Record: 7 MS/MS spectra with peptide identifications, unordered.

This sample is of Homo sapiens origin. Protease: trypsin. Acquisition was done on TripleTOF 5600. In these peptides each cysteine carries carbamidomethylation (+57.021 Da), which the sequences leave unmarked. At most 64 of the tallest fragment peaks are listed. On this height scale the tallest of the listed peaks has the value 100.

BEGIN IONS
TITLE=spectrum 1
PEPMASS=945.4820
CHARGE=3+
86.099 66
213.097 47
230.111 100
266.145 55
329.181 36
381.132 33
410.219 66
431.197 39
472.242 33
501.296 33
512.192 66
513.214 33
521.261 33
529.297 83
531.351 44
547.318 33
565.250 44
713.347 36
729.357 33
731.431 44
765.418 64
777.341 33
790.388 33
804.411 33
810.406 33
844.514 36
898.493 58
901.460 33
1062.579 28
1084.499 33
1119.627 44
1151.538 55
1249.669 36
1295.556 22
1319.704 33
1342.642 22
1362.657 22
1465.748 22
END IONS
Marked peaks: 531.35 y5 | 731.43 y7 +AE | 844.51 y8 +L | 1119.63 y11 +GAF | 1319.70 y13 +AE | 765.42 y15++ +PL | 529.30 b5 | 810.41 b8-H2O | 329.18 int(VTQ) | 86.10 Imm-L/I
Leading candidate: TVTQVPSDPDPPAPLAEGAFLAEASLLK, good, 90%

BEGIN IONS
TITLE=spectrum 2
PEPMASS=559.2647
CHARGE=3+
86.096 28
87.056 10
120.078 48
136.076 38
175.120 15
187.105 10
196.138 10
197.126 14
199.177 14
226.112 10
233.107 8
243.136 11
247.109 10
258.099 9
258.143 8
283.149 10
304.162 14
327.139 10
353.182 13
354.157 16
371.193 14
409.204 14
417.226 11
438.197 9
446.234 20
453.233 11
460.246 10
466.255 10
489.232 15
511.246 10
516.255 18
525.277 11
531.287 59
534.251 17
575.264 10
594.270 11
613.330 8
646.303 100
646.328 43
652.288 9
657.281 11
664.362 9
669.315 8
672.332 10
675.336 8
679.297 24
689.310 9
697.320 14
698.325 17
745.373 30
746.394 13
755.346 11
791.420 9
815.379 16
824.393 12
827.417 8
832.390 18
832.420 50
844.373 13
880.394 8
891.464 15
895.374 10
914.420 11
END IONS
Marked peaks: 175.12 y1 +R | 304.16 y2 +E | 531.29 y4 +NL | 646.30 y5 +D | 745.37 y6 +V | 832.42 y7 +S | 371.19 b3 +QIE | 534.25 b4 +Y | 697.32 b5 +Y | 844.37 b6 +F | 815.38 y7-NH3 | 353.18 b3-H2O | 516.26 b4-H2O | 679.30 b5-H2O | 86.10 Imm-L/I | 87.06 Imm-N | 120.08 Imm-F | 136.08 Imm-Y
Leading candidate: QIEYYFSVDNLER, firm, 99%

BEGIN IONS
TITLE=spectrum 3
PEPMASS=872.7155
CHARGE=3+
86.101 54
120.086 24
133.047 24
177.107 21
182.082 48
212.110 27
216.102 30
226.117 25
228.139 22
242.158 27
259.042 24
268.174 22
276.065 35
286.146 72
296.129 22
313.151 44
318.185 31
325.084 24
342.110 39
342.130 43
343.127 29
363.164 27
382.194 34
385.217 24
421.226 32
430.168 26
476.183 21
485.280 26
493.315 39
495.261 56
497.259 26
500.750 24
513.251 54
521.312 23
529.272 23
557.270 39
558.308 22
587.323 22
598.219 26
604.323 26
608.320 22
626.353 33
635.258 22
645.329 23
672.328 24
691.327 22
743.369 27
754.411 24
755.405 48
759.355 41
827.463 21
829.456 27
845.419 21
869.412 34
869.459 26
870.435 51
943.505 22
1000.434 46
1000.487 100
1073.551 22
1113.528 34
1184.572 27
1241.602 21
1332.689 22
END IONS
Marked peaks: 182.08 y1 +Y | 342.11 y2 +C | 313.15 b3 +SPQ | 626.35 b6 +SLL | 754.41 b7 +Q | 1000.49 b9 +DM | 296.13 b3-NH3 | 495.26 b5-H2O
Leading candidate: SPQSLLQDMLATGGFLQGDEADCY, good, 90%

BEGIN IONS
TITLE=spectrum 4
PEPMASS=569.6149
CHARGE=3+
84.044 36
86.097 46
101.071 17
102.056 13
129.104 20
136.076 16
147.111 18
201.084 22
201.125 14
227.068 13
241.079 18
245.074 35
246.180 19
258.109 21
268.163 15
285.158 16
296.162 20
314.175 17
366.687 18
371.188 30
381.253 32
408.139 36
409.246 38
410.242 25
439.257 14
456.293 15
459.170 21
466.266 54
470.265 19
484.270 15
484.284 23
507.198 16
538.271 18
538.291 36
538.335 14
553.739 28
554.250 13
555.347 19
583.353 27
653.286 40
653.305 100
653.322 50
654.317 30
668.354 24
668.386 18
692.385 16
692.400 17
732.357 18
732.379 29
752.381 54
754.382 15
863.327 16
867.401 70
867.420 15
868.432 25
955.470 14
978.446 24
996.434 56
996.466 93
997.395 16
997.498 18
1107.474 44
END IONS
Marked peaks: 147.11 y1 +K | 246.18 y2 +V | 409.25 y3 +Y | 538.29 y4 +E | 653.32 y5 +D | 752.38 y6 +V | 867.40 y7 +D | 996.47 y8 +E | 201.08 b2 +EA | 314.18 b3 +L | 484.27 b5 +LG | 583.35 b6 +V | 955.47 b9 +QED | 978.45 y8-H2O | 1107.47 y9-NH3 | 554.25 y9-NH3++ | 296.16 b3-H2O | 466.27 b5-H2O | 102.06 a1 | 555.35 a6 | 227.07 int(ED-H2O) | 245.07 int(ED) | 258.11 int(QE) | 408.14 int(DEY) | 459.17 int(EDVD) | 84.04 Imm-E-H2O | 86.10 Imm-L/I | 101.07 Imm-Q | 136.08 Imm-Y
Leading candidate: EALLGVQEDVDEYVK, firm, 99%

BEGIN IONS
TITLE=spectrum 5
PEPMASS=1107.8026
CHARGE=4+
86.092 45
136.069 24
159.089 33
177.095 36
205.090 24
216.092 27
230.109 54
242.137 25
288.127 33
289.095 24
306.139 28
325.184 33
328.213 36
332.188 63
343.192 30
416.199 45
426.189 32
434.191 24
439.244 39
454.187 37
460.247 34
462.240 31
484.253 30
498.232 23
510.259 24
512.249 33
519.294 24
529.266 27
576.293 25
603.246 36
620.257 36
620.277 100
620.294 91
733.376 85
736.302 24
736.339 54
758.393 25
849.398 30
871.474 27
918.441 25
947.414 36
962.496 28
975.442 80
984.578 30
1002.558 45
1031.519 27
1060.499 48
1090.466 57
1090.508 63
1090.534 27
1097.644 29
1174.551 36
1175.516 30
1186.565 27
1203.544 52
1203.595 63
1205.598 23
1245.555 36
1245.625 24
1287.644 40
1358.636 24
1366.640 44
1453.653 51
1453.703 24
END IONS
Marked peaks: 332.19 y3 +GQK | 460.25 y4 +Q | 620.28 y5 +C | 733.38 y6 +I | 975.44 y8 +NQ | 1090.51 y9 +D | 1203.60 y10 +I | 1366.64 y11 +Y | 1453.65 y12 +S | 306.14 b3 +GFT | 434.19 b4 +Q | 1002.56 b9 | 1031.52 b19++ | 603.25 y5-NH3 | 1186.57 y10-NH3 | 288.13 b3-H2O | 416.20 b4-H2O | 529.27 b5-H2O | 758.39 b7-H2O | 871.47 b8-H2O | 1097.64 b10-H2O | 325.18 int(PGGI) | 343.19 int(TQL) | 462.24 int(PQHV) | 159.09 Imm-W
Leading candidate: GFTQLQTLILPQHVNCPGGINAWNTITSYIDNQICQGQK, good, 90%

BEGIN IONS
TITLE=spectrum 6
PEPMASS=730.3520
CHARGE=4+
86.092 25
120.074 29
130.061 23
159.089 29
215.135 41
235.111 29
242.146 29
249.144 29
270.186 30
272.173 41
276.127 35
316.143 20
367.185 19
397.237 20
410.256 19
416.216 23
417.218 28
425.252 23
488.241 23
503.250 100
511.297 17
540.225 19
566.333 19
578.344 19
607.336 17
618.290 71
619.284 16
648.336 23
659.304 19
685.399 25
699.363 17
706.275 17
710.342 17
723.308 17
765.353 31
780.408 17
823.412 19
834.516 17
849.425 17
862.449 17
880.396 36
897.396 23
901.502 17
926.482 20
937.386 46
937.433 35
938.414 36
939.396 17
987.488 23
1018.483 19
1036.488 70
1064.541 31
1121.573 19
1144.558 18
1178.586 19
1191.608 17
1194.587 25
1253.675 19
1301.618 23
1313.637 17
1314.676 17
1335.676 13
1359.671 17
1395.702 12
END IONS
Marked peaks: 503.25 y5 | 618.29 y6 +D | 765.35 y7 +F | 880.40 y8 +D | 937.39 y9 +G | 1036.49 y10 +V | 1335.68 b11 | 1018.48 y10-H2O | 659.30 y12-H2O++ | 710.34 b12-NH3++ | 215.14 a2 | 270.19 int(IVG)
Leading candidate: EIYDDSFIRPVTFWIVGDFDSPSGR, good, 90%

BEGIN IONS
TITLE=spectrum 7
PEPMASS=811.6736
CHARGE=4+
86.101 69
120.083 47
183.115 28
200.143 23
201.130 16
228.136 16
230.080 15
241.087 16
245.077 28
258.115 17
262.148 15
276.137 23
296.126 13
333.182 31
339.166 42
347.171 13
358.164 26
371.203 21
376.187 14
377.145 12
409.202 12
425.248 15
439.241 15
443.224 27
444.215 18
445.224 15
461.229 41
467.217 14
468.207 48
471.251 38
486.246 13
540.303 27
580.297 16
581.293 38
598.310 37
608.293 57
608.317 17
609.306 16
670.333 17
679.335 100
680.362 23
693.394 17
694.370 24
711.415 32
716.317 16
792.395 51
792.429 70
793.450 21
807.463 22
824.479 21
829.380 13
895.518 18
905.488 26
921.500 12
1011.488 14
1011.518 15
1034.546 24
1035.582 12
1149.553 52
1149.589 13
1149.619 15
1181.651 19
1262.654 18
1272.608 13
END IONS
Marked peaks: 333.18 y3 +ADK | 461.23 y4 +Q | 608.29 y5 +F | 679.34 y6 +A | 792.43 y7 +I | 905.49 y8 +I | 1034.55 y9 +E | 1149.59 y10 +D | 1262.65 y11 +L | 228.14 b2 +QV | 598.31 b5 +QEL | 711.42 b6 +I | 824.48 b7 +I | 1181.65 b10 +NKD | 443.22 y4-H2O | 444.22 y4-NH3 | 339.17 b3-NH3 | 467.22 b4-H2O | 468.21 b4-NH3 | 580.30 b5-H2O | 581.29 b5-NH3 | 693.39 b6-H2O | 694.37 b6-NH3 | 807.46 b7-NH3 | 921.50 b8-NH3 | 200.14 a2 | 245.08 int(DE) | 347.17 int(AFQ) | 376.19 int(FLD) | 377.15 int(DNF) | 471.25 int(INKD) | 540.30 int(PTLLD) | 120.08 Imm-F
Leading candidate: QVQELIINKDPTLLDNFLDEIIAFQADK, good, 90%